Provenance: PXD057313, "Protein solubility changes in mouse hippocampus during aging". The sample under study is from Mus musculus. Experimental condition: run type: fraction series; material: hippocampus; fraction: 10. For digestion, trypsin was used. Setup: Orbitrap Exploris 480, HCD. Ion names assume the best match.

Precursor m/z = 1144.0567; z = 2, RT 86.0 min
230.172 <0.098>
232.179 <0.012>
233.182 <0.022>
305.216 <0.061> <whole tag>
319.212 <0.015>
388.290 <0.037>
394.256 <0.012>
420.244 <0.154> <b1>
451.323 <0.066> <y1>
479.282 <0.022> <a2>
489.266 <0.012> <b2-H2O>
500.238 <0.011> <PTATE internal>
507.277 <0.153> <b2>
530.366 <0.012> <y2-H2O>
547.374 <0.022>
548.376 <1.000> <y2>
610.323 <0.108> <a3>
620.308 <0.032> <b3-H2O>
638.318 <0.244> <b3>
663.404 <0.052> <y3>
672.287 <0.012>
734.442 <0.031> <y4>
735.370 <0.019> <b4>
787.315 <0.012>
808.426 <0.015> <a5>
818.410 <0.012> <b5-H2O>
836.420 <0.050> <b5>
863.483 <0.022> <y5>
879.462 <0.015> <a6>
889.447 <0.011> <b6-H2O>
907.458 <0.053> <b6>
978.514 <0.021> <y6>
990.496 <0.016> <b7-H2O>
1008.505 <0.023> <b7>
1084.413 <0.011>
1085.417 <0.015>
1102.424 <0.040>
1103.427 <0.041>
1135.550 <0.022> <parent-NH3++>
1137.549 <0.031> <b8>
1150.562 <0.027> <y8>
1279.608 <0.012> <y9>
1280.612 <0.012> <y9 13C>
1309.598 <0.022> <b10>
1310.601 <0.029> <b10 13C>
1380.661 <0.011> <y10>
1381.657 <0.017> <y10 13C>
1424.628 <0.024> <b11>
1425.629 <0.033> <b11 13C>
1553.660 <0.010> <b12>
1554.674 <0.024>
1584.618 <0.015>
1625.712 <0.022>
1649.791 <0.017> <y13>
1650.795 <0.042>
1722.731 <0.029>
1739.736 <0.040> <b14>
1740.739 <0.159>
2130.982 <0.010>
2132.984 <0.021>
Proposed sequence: (+304.21)-DSMPTATEGDDEADPK(+304.21)
Est. probability: 0.99
Modifications: a TMTpro tag on the N-terminus and a TMTpro tag on K16
Molecular formula: C82[13C]14H153N19[15N]4O38S
Calculated monoisotopic mass: 2286.0819 Da
Precursor error: +7.4 ppm
Explained intensity: 79%
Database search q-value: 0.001
Source protein: Selenocysteine-specific elongation factor (Eefsec, Q9JHW4)
Organism: Mus musculus
Precursor neutral mass: 2286.099 Da